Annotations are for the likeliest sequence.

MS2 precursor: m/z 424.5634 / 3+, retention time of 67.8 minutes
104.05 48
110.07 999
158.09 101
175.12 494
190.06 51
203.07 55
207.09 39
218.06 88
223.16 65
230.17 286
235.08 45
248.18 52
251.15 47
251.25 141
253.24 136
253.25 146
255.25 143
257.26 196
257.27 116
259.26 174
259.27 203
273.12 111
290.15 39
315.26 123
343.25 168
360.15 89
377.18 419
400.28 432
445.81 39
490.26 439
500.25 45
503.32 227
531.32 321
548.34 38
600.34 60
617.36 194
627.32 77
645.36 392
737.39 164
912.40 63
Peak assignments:
- 175.12: y1
- 290.15: y2
- 377.18: y3
- 490.26: y4
- 627.32: y5
- 343.25: b1
- 400.28: b2
- 531.32: b3
- 645.36: b4
- 158.09: y1-NH3
- 273.12: y2-NH3
- 360.15: y3-NH3
- 912.40: y8-NH3
- 315.26: a1
- 503.32: a3
- 617.36: a4
- 203.07: int SD
- 223.16: int HL-CO
- 251.15: int HL
- 104.05: immonium M
- 110.07: immonium H
- 230.17: intact tag
Proposed peptide: [+229.1629]-LGMNHLSDR
Reliability: very strong
Precursor error: +2.3 ppm
Intensity explained: 73%
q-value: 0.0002
Taxon: Mytilus galloprovincialis
Neutral mass: 1270.668 Da

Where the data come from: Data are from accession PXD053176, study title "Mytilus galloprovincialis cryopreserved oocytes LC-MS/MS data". The sample was obtained from Mytilus galloprovincialis. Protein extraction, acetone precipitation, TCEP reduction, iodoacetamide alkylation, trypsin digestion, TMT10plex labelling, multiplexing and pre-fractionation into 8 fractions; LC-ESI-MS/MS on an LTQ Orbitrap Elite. Sample details: material: oocytes; multiplexed conditions: seawater control, DMSO 1.5 M, ethylene glycol 1.5 M, each cryoprotectant with flash freezing or monitored slow freezing; fraction: 7. Cleavage enzyme: trypsin. Data acquired on LTQ Orbitrap Elite.